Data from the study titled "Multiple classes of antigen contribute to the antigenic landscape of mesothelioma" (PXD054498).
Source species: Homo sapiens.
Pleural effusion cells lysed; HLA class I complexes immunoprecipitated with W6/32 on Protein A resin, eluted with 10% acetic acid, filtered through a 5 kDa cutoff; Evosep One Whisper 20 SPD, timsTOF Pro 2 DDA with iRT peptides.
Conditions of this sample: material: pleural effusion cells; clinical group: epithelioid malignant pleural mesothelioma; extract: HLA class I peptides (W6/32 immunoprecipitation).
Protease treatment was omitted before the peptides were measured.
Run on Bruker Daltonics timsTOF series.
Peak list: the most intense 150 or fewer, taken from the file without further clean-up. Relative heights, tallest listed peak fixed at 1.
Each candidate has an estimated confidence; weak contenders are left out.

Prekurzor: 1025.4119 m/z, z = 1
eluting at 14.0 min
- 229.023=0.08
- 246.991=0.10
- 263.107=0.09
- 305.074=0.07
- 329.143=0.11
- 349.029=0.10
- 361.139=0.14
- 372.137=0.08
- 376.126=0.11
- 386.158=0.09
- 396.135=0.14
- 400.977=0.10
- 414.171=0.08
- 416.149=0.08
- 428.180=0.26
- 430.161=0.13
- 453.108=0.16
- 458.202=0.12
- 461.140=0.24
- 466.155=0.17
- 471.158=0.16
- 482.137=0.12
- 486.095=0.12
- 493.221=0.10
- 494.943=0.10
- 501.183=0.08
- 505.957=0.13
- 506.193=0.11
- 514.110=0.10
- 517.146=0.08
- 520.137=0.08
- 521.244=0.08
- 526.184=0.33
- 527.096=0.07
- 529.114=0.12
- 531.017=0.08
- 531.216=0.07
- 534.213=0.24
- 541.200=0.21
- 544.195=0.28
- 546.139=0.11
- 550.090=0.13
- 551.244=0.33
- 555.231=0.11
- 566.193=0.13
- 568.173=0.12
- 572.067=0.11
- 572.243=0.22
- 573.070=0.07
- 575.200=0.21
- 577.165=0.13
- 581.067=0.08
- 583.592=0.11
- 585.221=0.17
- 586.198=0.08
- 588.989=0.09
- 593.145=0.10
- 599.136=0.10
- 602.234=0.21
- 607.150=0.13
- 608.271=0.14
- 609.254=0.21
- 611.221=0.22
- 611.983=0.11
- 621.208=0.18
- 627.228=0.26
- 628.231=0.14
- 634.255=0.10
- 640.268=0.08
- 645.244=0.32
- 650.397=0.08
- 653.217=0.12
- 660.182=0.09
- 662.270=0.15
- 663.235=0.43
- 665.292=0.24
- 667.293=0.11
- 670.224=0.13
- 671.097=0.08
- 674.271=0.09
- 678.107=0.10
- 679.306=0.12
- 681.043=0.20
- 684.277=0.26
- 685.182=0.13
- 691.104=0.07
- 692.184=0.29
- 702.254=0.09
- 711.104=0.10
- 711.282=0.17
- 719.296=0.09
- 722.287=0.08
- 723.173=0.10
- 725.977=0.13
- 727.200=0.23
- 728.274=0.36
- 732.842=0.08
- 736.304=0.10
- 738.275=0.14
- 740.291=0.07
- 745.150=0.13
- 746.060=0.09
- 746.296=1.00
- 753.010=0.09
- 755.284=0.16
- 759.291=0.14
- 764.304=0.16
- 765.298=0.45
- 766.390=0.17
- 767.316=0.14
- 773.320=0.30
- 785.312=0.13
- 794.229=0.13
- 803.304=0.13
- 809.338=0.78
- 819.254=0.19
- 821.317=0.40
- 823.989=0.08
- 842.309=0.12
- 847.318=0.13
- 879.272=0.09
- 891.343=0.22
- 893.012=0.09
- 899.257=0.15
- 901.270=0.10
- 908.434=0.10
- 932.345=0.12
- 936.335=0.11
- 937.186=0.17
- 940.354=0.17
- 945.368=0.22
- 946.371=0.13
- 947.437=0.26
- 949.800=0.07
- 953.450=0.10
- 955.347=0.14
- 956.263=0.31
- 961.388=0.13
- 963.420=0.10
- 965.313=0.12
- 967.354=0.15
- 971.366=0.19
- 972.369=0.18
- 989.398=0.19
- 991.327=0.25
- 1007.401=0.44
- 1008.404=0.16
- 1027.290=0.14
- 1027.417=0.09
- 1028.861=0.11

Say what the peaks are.
746.296 -> b9-H2O | 809.338 -> y9 | 1007.401 -> precursor-H2O | 663.235 -> b8 | 821.317 -> b10 | 551.244 -> y5 | 645.244 -> b8-H2O | 544.195 -> b7-H2O | 665.292 -> y7 | 1008.404 -> precursor-H2O M+1 | 764.304 -> b9 | 361.139 -> b4 | 608.271 -> y6 | 803.304 -> b10-H2O | 736.304 -> a9

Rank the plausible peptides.
- SEGSGGSTTGW: almost certain

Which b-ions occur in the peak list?
b4, b8, b9 and b10.

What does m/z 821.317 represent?
The ion at m/z 821.317 is b10, corresponding to the first 10 residues (SEGSGGSTTG), charge 1+.

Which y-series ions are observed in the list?
y5, y6, y7 and y9.